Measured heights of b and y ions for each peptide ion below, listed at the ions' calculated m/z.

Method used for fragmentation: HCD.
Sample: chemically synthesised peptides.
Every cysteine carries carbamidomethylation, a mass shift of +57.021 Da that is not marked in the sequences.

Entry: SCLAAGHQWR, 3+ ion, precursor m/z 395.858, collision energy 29
175.119 0.320 y(1) | 248.070 0.504 b(2) | 313.662 0.569 y(4)^2+ | 342.172 0.692 y(5)^2+ | 361.198 0.292 y(2) | 377.691 0.837 y(6)^2+ | 413.209 1.000 y(7)^2+ | 469.751 0.245 y(8)^2+ | 489.257 0.644 y(3) | 626.316 0.299 y(4)
683.337 0.749 y(5) | 754.374 0.787 y(6) | 825.411 0.528 y(7)

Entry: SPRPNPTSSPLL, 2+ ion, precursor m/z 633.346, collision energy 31
132.102 0.052 y(1) | 185.092 0.047 b(2) | 245.186 0.078 y(2) | 325.174 0.013 b(6)^2+ | 341.193 0.081 b(3) | 342.239 0.476 y(3) | 375.698 0.143 b(7)^2+ | 419.214 0.026 b(8)^2+ | 429.271 0.079 y(4) | 462.730 0.049 b(9)^2+
511.257 0.116 b(10)^2+ | 552.289 0.181 b(5) | 567.799 0.072 b(11)^2+ | 649.342 0.022 b(6) | 714.403 0.028 y(7) | 750.389 0.167 b(7) | 837.421 0.210 b(8) | 924.453 1.000 b(9) | 1081.600 0.010 y(10) | 1134.590 0.157 b(11)

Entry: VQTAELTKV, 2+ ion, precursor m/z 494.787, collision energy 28
118.086 0.017 y(1) | 228.134 0.430 b(2) | 246.181 0.118 y(2) | 329.182 0.048 b(3) | 330.700 0.010 y(6)^2+ | 347.229 0.102 y(3) | 381.224 0.006 y(7)^2+ | 400.219 0.005 b(4) | 436.248 0.193 b(8)^2+ | 445.253 0.057 y(8)^2+
460.313 0.084 y(4) | 529.262 0.011 b(5) | 589.356 0.074 y(5) | 642.346 0.014 b(6) | 660.393 0.142 y(6) | 761.440 1.000 y(7) | 871.488 0.037 b(8) | 889.499 0.098 y(8)

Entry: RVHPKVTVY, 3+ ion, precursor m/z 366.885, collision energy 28
182.081 1.000 y(1) | 197.121 0.106 b(3)^2+ | 256.177 0.095 b(2) | 281.150 0.034 y(2) | 309.695 0.114 b(5)^2+ | 353.710 0.051 y(6)^2+ | 359.230 0.175 b(6)^2+ | 393.236 0.837 b(3) | 409.753 0.429 b(7)^2+ | 459.288 0.305 b(8)^2+
490.288 0.039 b(4) | 618.383 0.107 b(5) | 706.413 0.032 y(6) | 717.452 0.099 b(6) | 818.500 0.028 b(7)

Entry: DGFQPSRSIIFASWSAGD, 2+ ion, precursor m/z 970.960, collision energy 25
134.045 0.033 y(1) | 173.056 0.014 b(2) | 191.066 0.223 y(2) | 262.103 0.105 y(3) | 320.124 0.193 b(3) | 349.135 0.500 y(4) | 448.183 0.189 b(4) | 494.746 0.032 b(9)^2+ | 535.215 0.380 y(5) | 545.235 0.010 b(5)
551.288 0.134 b(10)^2+ | 622.247 0.367 y(6) | 624.822 0.238 b(11)^2+ | 660.341 0.462 b(12)^2+ | 693.284 0.210 y(7) | 703.857 0.341 b(13)^2+ | 747.373 0.094 y(14)^2+ | 796.896 0.055 b(14)^2+ | 811.402 0.038 y(15)^2+ | 840.352 0.383 y(8)
875.401 0.047 b(8) | 875.931 0.039 b(16)^2+ | 904.442 0.075 b(17)^2+ | 953.436 0.177 y(9) | 988.485 0.363 b(9) | 1101.569 1.000 b(10) | 1248.637 0.456 b(11) | 1319.674 0.724 b(12) | 1406.706 0.472 b(13) | 1493.738 0.268 y(14)
1592.786 0.250 b(14) | 1621.797 0.016 y(15) | 1679.818 0.039 b(15)

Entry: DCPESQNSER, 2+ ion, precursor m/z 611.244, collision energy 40
175.119 0.263 y(1) | 276.065 0.164 b(2) | 391.194 0.065 y(3) | 473.715 0.124 y(8)^2+ | 505.237 0.129 y(4) | 633.295 0.120 y(5) | 720.327 0.744 y(6) | 849.370 0.299 y(7) | 946.422 1.000 y(8)

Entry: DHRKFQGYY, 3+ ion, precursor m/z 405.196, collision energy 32
182.081 1.000 y(1) | 253.093 0.302 b(2) | 342.682 0.049 b(5)^2+ | 345.145 0.022 y(2) | 409.194 0.186 b(3) | 435.222 0.275 b(7)^2+ | 516.754 0.216 b(8)^2+ | 537.289 0.035 b(4) | 684.358 0.054 b(5) | 812.416 0.055 b(6)
869.438 0.061 b(7)

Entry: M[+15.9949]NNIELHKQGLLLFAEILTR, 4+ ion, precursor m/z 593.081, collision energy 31
175.119 0.108 y(1) | 195.129 0.021 y(3)^2+ | 251.671 0.032 y(4)^2+ | 262.086 0.191 b(2) | 276.167 0.357 y(2) | 351.711 0.054 y(6)^2+ | 376.129 0.111 b(3) | 389.251 0.859 y(3) | 425.245 0.101 y(7)^2+ | 469.919 0.057 b(12)^3+
489.213 0.167 b(4) | 502.335 0.957 y(4) | 507.613 0.080 b(13)^3+ | 556.636 0.046 b(14)^3+ | 580.315 0.040 b(15)^3+ | 591.290 0.029 b(10)^2+ | 618.255 0.068 b(5) | 623.329 0.036 b(16)^3+ | 631.377 1.000 y(5) | 647.832 0.094 b(11)^2+
702.414 0.991 y(6) | 703.412 0.325 y(18)^3+ | 704.374 0.289 b(12)^2+ | 731.339 0.042 b(6) | 760.916 0.308 b(13)^2+ | 834.451 0.100 b(14)^2+ | 849.483 0.500 y(7) | 868.398 0.030 b(7) | 869.969 0.080 b(15)^2+ | 934.490 0.146 b(16)^2+
962.567 0.069 y(8)

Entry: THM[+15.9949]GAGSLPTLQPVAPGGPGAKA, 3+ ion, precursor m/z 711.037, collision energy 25
218.150 0.006 y(2) | 239.114 0.013 b(2) | 327.682 0.036 y(8)^2+ | 329.634 0.003 b(7)^2+ | 363.201 0.011 y(9)^2+ | 386.176 0.006 b(8)^2+ | 434.703 0.027 b(9)^2+ | 443.261 0.015 y(5) | 461.261 0.369 y(11)^2+ | 485.227 0.087 b(10)^2+
500.283 0.012 y(6) | 514.208 0.014 b(5) | 525.291 0.031 y(12)^2+ | 541.769 0.087 b(11)^2+ | 557.304 0.016 y(7) | 571.229 0.006 b(6) | 605.798 0.147 b(12)^2+ | 654.357 0.279 y(8) | 658.261 0.036 b(7) | 680.883 0.055 y(15)^2+
703.858 0.020 b(14)^2+ | 725.394 0.160 y(9) | 739.377 0.024 b(15)^2+ | 771.345 0.279 b(8) | 824.462 0.048 y(10) | 921.515 1.000 y(11) | 957.481 0.012 b(21)^2+ | 969.446 0.101 b(10) | 1049.574 0.082 y(12) | 1082.530 0.081 b(11)
1162.658 0.005 y(13) | 1210.589 0.155 b(12)

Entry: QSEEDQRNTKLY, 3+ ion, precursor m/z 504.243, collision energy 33
182.081 1.000 y(1) | 216.098 0.069 b(2) | 295.165 0.502 y(2) | 397.730 0.064 y(6)^2+ | 423.260 0.089 y(3) | 461.759 0.739 y(7)^2+ | 519.272 0.302 y(8)^2+ | 583.794 0.446 y(9)^2+ | 648.315 0.250 y(10)^2+ | 665.323 0.157 b(11)^2+
691.831 0.152 y(11)^2+ | 1088.460 0.081 b(9)

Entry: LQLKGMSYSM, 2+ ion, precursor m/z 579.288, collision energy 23
150.058 0.463 y(1) | 237.090 1.000 y(2) | 242.150 0.720 b(2) | 355.234 0.133 b(3) | 400.154 0.096 y(3) | 461.247 0.100 b(8)^2+ | 483.329 0.022 b(4) | 487.186 0.076 y(4) | 504.763 0.336 b(9)^2+ | 522.746 0.098 y(9)^2+
671.391 0.196 b(6) | 675.248 0.078 y(6) | 758.423 0.174 b(7) | 803.343 0.216 y(7) | 916.427 0.970 y(8) | 921.486 0.853 b(8) | 1008.518 0.484 b(9) | 1044.485 0.067 y(9)